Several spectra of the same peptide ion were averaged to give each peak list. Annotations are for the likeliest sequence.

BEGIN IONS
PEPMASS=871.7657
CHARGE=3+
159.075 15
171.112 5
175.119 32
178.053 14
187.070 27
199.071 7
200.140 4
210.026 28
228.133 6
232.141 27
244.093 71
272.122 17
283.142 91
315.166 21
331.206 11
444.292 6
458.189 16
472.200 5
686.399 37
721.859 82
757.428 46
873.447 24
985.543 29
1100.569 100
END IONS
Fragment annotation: 175.12 y1; 232.14 y2; 331.21 y3; 444.29 y4; 686.40 y7; 757.43 y8; 985.54 y10; 1100.57 y11; 721.86 y15 2+; 159.08 int(DA-CO); 187.07 int(DA); 228.13 int(AGV); 244.09 int(DAG); 272.12 int(GVD); 315.17 int(KDA)
Suggested sequence: M[Oxidation]TDKTSLSYKDAGVDIDAGNALVGR
ID confidence: probable
PTMs: oxidation on M1
Molecular formula: C109H181N31O41S
Share of listed intensity explained: 73%
Taxon: Escherichia coli
Stretches of unproven order: M1-K10, D11-V14, I16-D17, G19-A21

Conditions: The material is from Escherichia coli. Which fragmentation method? HCD.